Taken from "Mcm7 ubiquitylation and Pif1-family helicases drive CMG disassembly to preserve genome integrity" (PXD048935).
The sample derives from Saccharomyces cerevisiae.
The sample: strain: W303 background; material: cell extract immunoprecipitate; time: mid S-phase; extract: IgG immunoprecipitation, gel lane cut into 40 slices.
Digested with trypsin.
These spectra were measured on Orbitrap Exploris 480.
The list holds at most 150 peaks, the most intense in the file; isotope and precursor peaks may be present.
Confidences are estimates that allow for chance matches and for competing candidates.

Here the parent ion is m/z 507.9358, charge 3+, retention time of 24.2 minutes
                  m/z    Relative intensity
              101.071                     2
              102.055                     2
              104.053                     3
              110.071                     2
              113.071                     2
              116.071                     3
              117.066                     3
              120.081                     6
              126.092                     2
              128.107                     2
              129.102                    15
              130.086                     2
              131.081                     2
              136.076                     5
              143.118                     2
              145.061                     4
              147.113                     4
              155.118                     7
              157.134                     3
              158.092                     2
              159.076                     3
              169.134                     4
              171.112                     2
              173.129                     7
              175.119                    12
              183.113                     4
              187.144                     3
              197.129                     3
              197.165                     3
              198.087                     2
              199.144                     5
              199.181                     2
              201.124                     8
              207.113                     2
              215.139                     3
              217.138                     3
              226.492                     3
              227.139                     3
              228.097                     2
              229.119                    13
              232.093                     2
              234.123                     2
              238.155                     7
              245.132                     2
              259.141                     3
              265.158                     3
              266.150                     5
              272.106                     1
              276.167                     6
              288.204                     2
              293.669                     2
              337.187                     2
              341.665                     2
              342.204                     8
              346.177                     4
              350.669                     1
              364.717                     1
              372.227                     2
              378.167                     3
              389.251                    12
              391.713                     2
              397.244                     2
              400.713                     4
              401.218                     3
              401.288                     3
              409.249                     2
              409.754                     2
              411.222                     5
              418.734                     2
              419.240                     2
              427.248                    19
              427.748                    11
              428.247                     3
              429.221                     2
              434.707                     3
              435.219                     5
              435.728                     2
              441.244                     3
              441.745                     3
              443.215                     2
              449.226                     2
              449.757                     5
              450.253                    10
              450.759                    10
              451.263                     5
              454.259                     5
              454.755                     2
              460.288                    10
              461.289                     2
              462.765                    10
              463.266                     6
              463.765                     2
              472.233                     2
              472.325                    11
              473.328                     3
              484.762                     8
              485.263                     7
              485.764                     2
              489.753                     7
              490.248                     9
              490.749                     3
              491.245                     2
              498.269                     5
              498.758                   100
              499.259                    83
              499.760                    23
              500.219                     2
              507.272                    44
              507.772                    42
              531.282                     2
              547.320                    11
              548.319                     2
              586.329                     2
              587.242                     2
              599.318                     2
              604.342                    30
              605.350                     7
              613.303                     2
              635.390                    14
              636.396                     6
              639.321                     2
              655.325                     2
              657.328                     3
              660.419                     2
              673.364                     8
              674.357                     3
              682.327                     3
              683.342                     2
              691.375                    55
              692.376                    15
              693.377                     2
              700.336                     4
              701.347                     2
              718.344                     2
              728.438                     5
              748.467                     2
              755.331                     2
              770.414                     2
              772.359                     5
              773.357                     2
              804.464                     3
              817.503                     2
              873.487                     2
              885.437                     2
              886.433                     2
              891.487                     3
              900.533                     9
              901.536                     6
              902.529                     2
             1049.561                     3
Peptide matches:
1) LDLMGTSISGSALTR, confident
Molecular formula: C63H112N18O23S
Calculated mass: 1520.7868 Da
Matched intensity: 25%
Backbone bonds with an ion: 12 of 14
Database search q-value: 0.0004
Organism: Saccharomyces cerevisiae
Neutral mass: 1520.786 Da
Annotation: y1 175.119, y2 276.167, y3 389.251, y4 460.288, y5 547.320, y6 604.342, y7 691.375, y8 804.464, y9 891.487, y11 1049.561, b2 229.119, b3 342.204, b7 718.344, y1-17 158.092, y2-17 259.141, y3-17 372.227, y5-18^2+ 265.158, y6-18 586.329, y6-18^2+ 293.669, y7-18 673.364, y7-18^2+ 337.187, y9-18 873.487, b6-18 613.303, b7-18 700.336, a2 201.124, internal SGS 232.093, Imm-M 104.053, y4 isotope 461.289, y5 isotope 548.319, y6 isotope 605.350, y7 isotope 692.376, y7 2nd isotope 693.377